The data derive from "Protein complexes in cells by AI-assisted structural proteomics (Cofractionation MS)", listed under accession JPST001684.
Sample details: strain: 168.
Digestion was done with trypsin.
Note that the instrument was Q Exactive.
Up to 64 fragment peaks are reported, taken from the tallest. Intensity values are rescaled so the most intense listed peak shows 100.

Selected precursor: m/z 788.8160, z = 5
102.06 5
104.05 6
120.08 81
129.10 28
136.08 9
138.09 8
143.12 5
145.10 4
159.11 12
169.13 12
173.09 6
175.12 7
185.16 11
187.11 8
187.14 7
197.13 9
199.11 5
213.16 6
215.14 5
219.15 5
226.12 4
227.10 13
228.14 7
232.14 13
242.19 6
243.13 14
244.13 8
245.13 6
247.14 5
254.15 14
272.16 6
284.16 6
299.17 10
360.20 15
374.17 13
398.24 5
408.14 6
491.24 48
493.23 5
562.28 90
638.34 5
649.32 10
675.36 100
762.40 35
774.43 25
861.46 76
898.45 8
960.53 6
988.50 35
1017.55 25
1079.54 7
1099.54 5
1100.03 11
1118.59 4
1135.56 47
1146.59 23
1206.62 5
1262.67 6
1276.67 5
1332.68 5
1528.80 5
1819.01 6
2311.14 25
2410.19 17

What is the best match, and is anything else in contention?
1. LKYEDIPEFPVSTVEGHAGQLVLGTLEGVSVIAMQGR [almost certain]

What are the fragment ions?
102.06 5 imm. E
104.05 6 imm. M
120.08 81 imm. F
129.10 28 ?
136.08 9 imm. Y
138.09 8 ?
143.12 5 ?
145.10 4 ?
159.11 12 VS-CO internal
169.13 12 PV-CO internal
173.09 6 ?
175.12 7 y1+
185.16 11 LV-CO internal
187.11 8 VS internal
187.14 7 TL-CO internal
197.13 9 PV internal
199.11 5 PE-CO internal
213.16 6 LV internal
215.14 5 TL internal
219.15 5 ?
226.12 4 GVS-H2O internal
227.10 13 PE internal
228.14 7 ?
232.14 13 y2+
242.19 6 b2+
243.13 14 LE internal
244.13 8 GVS internal
245.13 6 FP internal
247.14 5 ?
254.15 14 LGT-H2O internal
272.16 6 LGT internal
284.16 6 PVS internal
299.17 10 GQL internal
360.20 15 y3+
374.17 13 PEF internal
398.24 5 GQLV internal
408.14 6 YED internal
491.24 48 y4+
493.23 5 ?
562.28 90 y5+
638.34 5 ?
649.32 10 b5+
675.36 100 y6+
762.40 35 b6+
774.43 25 y7+
861.46 76 y8+
898.45 8 ?
960.53 6 y9+
988.50 35 b8+
1017.55 25 y10+
1079.54 7 ?
1099.54 5 b20++
1100.03 11 ?
1118.59 4 ?
1135.56 47 b9+
1146.59 23 y11+
1206.62 5 ?
1262.67 6 ?
1276.67 5 ?
1332.68 5 b25-NH3++
1528.80 5 ?
1819.01 6 ?
2311.14 25 b21+
2410.19 17 b22+

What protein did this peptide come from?
Purine nucleoside phosphorylase 1 (punA, P46354), residues 43 to 79.